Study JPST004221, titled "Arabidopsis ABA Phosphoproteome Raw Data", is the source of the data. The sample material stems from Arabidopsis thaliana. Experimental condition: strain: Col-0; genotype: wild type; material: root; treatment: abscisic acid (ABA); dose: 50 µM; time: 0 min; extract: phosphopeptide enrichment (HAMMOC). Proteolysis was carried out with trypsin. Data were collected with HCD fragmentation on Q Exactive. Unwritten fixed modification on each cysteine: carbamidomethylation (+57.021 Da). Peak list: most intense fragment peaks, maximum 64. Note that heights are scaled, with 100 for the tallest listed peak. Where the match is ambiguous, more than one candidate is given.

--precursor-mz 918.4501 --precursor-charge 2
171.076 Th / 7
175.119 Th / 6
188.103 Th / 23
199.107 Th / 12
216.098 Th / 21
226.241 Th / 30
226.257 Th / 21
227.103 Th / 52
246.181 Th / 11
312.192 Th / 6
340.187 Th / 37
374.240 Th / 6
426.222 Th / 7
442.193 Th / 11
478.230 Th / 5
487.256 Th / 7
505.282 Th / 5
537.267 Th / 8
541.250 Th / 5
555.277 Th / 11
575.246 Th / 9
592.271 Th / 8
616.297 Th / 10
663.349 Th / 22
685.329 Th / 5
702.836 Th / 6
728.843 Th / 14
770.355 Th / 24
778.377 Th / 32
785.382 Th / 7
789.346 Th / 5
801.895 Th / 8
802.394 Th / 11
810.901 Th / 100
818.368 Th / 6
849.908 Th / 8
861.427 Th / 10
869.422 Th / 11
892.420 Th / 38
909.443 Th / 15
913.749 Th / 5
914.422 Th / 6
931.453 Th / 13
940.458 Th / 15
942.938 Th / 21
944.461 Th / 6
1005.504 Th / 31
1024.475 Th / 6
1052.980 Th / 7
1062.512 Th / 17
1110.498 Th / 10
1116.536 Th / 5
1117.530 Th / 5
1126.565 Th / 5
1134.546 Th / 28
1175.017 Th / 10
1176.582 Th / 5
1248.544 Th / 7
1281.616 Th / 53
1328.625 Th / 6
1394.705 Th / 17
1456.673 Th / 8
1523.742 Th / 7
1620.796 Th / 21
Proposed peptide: NTPEIFELNN[+0.9840]GTMQVK (almost certain, 99%)
PTMs: deamidation on N10
Chemical formula: C79H126N20O28S
Calculated monoisotopic mass: 1834.8771 Da
Matched intensity: 65%
Backbone bonds with an ion: 13 of 15
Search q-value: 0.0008
Peak identities:
ion	m/z
a2	188.103
internal TP	199.107
b2	216.098
internal PE	227.103
y2	246.181
internal PEI	340.187
y3	374.240
b4	442.193
internal PEIF	487.256
y4	505.282
b5-H2O	537.267
b5	555.277
internal PEIFE	616.297
y6	663.349
y7	778.377
y14-H2O++	801.895
y14-NH3++	802.394
y14++	810.901
y15++	861.427
y8	892.420
precursor-H2O++	909.443
y9	1005.504
y10-H2O	1116.536
y10-NH3	1117.530
y10	1134.546
y11	1281.616
y12	1394.705
y13	1523.742
y14	1620.796